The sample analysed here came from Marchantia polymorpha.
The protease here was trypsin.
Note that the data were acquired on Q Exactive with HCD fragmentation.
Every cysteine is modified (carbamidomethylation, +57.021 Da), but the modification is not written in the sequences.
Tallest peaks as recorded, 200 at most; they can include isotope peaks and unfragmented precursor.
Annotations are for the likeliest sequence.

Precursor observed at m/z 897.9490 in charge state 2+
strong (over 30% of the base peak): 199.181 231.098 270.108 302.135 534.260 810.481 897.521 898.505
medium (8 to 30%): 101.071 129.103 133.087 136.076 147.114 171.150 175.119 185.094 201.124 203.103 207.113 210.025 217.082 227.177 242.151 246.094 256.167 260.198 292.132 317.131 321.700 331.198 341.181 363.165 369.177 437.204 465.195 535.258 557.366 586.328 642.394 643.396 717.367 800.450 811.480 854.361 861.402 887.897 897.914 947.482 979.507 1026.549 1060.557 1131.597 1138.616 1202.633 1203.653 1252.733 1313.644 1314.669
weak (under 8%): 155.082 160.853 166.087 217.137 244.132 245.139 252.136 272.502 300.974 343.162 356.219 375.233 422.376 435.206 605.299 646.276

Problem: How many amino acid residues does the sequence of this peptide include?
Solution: Its length is 16 residues.

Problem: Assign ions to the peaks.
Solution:
101.071 → immonium Q
129.103 → y1-H2O
136.076 → immonium Y
147.114 → y1
203.103 → a2
231.098 → b2
256.167 → internal AAL
260.198 → y2
302.135 → b3
363.165 → internal AYQ
437.204 → a4
465.195 → b4
557.366 → y5
646.276 → b6-H2O
800.450 → y7
947.482 → y8
1060.557 → y9
1131.597 → y10
1202.633 → y11

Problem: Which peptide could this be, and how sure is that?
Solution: TEAYQAALM(ox)ENPSLIK 0.99

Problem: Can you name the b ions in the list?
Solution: b2, b3 and b4.

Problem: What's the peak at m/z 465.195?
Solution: Peak m/z 465.195 -> b4: the first 4 residues (TEAY), charge 1+.

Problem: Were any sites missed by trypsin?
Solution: It has none.